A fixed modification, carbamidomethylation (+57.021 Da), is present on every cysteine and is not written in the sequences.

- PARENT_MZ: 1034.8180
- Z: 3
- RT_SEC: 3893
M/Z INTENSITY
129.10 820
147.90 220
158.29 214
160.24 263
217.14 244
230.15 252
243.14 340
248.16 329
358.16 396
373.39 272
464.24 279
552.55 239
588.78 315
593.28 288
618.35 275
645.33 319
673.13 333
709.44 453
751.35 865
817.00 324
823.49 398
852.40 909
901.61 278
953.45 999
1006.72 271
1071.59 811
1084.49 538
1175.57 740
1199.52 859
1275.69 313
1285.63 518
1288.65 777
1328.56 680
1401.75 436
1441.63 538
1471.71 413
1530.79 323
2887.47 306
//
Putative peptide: TKLIDETQDMLLEMLEDMTTGTESETK (confidence 0.99)
Modified residues: none
Elemental formula: C128H216N30O52S3
Theoretical neutral mass: 3101.4342 Da
Share of listed intensity explained: 60%
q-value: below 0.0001
Neutral mass: 3101.432 Da
Peak identities:
- 129.10: y1-H2O
- 230.15: b2
- 243.14: int. LE
- 248.16: y2
- 358.16: int. IDE
- 464.24: y4
- 593.28: y5
- 751.35: y7
- 852.40: y8
- 953.45: y9
- 1084.49: y10
- 1175.57: b10
- 1199.52: y11
- 1288.65: b11
- 1328.56: y12
- 1401.75: b12
- 1441.63: y13
- 1530.79: b13

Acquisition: Digestion protease: trypsin. Instrument: Orbitrap Exploris 480, HCD.